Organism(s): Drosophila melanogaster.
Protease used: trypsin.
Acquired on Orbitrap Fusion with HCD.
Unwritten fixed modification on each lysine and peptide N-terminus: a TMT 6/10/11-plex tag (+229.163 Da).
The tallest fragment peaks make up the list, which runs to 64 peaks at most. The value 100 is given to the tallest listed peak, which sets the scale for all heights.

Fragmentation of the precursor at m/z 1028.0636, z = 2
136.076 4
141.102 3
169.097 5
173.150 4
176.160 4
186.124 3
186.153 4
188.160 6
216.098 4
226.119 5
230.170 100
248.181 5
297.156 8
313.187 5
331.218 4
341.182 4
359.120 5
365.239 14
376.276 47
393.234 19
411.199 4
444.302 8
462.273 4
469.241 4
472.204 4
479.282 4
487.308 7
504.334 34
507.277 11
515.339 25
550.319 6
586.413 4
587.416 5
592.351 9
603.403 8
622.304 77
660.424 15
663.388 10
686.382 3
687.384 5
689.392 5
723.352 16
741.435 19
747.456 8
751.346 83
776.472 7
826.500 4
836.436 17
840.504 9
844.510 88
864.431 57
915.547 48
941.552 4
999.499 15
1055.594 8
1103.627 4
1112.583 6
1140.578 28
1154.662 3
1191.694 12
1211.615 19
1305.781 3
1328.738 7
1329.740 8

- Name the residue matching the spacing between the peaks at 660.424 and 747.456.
  Between the peaks lies a gap of 87.032, matching serine (S), for which the residue mass is 87.032.

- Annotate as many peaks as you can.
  {"376.276": "y1+", "504.334": "y2+", "603.403": "y3+", "660.424": "y4+", "747.456": "y5+", "844.510": "y6+", "915.547": "y7+", "1191.694": "y9+", "393.234": "b1+", "507.277": "b2+", "622.304": "b3+", "751.346": "b4+", "864.431": "b5+", "1140.578": "b7+", "1211.615": "b8+", "487.308": "y2-NH3+", "826.500": "y6-H2O+", "365.239": "a1+", "479.282": "a2+", "723.352": "a4+", "836.436": "a5+", "1112.583": "a7+", "141.102": "internal AP-CO", "169.097": "internal AP", "341.182": "internal PSGV", "359.120": "internal NDE", "469.241": "internal PSGVQ", "472.204": "internal NDEI", "136.076": "Y immonium", "230.170": "intact tag"}

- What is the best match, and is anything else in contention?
  YNDEIYIAPSGVQK
ID confidence: 0.99

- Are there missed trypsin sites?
  None.

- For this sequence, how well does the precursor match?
  The theoretical value, m/z 1028.0618, yields a relative error of +1.8 ppm.